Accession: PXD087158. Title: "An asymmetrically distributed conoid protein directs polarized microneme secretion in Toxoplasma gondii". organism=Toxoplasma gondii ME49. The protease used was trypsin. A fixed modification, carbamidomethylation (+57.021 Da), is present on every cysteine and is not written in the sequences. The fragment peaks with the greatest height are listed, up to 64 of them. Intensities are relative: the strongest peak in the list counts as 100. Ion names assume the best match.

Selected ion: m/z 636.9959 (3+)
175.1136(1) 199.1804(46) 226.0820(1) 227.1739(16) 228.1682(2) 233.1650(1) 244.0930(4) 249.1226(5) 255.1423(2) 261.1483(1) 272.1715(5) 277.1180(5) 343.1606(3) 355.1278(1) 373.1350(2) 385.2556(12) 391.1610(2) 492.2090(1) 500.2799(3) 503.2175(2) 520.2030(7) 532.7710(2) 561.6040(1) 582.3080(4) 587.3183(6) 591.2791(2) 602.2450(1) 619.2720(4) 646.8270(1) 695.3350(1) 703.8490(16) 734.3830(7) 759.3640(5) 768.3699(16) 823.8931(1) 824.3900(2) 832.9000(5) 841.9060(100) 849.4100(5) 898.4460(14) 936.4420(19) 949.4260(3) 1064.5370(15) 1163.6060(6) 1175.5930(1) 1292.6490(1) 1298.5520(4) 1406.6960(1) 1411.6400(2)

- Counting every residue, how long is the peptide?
  16 residues in total.

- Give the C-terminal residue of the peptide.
  R, that is, arginine.

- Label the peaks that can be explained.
  - y2, 272.17
- y3, 385.26
- y4, 500.28
- y5, 587.32
- y6, 734.38
- y7, 849.41
- y8, 936.44
- y9, 1064.54
- y9++, 532.77
- y10, 1163.61
- y10++, 582.31
- y11, 1292.65
- y11++, 646.83
- y12, 1406.70
- y12++, 703.85
- y13++, 768.37
- y14++, 841.91
- y14+++, 561.60
- y15++, 898.45
- b2, 227.17
- b10, 1175.59
- y2-NH3, 255.14
- y12-NH3++, 695.34
- y13-H2O++, 759.36
- y14-H2O++, 832.90
- a2, 199.18
- int. EN-H2O, 226.08
- int. EN, 244.09
- int. FE-CO, 249.12
- int. FE, 277.12
- int. NEV, 343.16
- int. ENE-H2O, 355.13
- int. ENE, 373.14
- int. FEN, 391.16
- int. FENE, 520.20

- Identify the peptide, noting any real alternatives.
  LIFENEVKSDFSDLPR
ID confidence: confident